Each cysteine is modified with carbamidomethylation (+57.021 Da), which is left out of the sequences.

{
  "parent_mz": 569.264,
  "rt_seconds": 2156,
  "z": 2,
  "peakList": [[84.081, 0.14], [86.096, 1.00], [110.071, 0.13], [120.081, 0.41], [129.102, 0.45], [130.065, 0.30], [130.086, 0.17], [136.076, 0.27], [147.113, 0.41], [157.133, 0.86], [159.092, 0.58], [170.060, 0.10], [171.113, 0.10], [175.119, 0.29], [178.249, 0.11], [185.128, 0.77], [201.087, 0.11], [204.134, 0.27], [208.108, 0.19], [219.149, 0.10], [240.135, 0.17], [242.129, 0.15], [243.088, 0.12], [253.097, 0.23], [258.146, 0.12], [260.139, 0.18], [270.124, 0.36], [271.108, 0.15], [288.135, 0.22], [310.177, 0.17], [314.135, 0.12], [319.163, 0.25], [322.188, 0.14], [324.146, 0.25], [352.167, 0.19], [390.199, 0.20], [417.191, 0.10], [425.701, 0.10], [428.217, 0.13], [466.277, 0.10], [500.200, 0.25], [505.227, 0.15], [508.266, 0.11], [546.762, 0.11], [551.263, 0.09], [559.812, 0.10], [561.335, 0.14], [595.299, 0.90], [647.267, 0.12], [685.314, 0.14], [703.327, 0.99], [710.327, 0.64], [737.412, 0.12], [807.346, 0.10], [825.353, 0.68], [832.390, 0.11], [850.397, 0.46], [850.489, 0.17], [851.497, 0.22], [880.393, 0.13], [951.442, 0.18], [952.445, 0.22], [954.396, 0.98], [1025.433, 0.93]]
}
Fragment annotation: 84.081: imm K-17, 120.081: imm F, 129.102: y1-18, 130.086: y1-17, 147.113: y1, 159.092: imm W, 204.134: y2, 260.139: a2, 270.124: b2-18, 288.135: b2, 314.135: PTD internal, 319.163: y3, 352.167: y7(2+), 390.199: y4, 417.191: b3-18, 425.701: y8(2+), 500.200: PTDAN(+0.98) internal, 505.227: y5, 685.314: y7-18, 703.327: y7, 832.390: y8-18, 850.397: y8, 951.442: y9
Candidates:
#1 WTFPTDAN(+0.98)GK [high, 99%]
Formula: C52H72N12O17 | Calculated monoisotopic mass: 1136.5138 Da | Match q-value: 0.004 | Stretches of unproven order: P4-T5

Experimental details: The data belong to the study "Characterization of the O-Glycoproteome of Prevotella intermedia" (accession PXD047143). Species sampled: Prevotella intermedia ATCC 25611 = DSM 20706. Sample details: strain: ATCC 25611. Digestion protease: trypsin. The experiment used Orbitrap Fusion Lumos as its mass spectrometer.